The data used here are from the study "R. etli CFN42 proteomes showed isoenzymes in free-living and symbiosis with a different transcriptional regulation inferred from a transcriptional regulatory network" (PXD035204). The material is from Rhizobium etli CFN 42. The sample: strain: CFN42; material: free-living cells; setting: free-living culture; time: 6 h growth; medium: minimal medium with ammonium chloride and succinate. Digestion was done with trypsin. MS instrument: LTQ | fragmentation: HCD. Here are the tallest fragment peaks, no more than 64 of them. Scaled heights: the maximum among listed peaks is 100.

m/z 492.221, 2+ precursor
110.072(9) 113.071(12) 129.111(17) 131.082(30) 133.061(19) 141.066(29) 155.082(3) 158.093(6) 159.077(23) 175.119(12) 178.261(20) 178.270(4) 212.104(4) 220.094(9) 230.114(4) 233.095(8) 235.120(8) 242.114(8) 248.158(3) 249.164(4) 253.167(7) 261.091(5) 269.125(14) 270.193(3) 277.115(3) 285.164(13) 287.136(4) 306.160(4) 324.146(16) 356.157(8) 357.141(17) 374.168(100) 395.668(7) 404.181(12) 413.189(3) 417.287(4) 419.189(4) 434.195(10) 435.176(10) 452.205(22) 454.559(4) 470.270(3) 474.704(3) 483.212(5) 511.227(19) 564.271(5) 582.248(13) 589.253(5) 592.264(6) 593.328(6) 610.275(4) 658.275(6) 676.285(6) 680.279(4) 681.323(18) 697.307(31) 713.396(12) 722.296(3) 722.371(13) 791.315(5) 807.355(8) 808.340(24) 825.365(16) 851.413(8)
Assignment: GTQWHPGSN (confidence 0.99)
Mods: none
Specificity: one end was not made by the enzyme
Residues the ladder does not order: G1-T2
Peak identities: 110.072 imm H; 131.082 a2; 133.061 y1; 141.066 b2-H2O; 155.082 internal PG; 159.077 b2; 212.104 internal TQ-H2O; 220.094 y2; 230.114 internal TQ; 235.120 internal HP; 242.114 internal PGS; 269.125 b3-H2O; 277.115 y3; 287.136 b3; 324.146 internal WH; 356.157 y4-H2O; 357.141 y4-NH3; 374.168 y4; 404.181 y7-H2O++; 413.189 y7++; 452.205 internal QWH; 483.212 prec-H2O++; 511.227 y5; 592.264 b5-H2O; 610.275 b5; 680.279 y6-NH3; 697.307 y6; 807.355 y7-H2O; 808.340 y7-NH3; 825.365 y7